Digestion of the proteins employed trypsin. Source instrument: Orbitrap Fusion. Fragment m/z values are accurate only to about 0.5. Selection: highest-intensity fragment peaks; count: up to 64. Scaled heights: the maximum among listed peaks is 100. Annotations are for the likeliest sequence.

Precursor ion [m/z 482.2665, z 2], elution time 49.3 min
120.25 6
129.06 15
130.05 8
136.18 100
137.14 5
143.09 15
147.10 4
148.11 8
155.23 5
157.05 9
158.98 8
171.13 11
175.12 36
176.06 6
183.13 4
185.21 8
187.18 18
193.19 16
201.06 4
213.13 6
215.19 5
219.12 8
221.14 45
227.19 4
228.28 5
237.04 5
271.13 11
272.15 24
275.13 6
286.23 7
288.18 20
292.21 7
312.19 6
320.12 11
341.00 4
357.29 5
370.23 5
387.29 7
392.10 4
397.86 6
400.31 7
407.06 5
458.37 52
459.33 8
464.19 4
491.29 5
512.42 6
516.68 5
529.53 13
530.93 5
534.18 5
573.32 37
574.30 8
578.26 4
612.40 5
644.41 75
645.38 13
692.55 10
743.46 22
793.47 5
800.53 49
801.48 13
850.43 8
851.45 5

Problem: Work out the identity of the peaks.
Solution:
y1	175.12
y2	288.18
y3	387.29
y4	458.37
y5	573.32
y6	644.41
y7	743.46
y8	800.53
b2	221.14
b3	320.12
y1-H2O	157.05
y2-NH3	271.13
y3-NH3	370.23
a2	193.19
a3	292.21
y4 iso1	459.33
y5 iso1	574.30
y6 iso1	645.38
y8 iso1	801.48

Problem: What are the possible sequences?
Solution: YGVADAVLR - 99%

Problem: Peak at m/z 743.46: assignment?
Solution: Identity of m/z 743.46: y7 - the last 7 residues (VADAVLR), charge 1+.

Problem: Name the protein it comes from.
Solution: beta-N-acetylhexosaminidase (MSMEG_0361, A0QPD6), residues 324 to 332.

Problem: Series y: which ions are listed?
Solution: y1, y2, y3, y4, y5, y6, y7 and y8.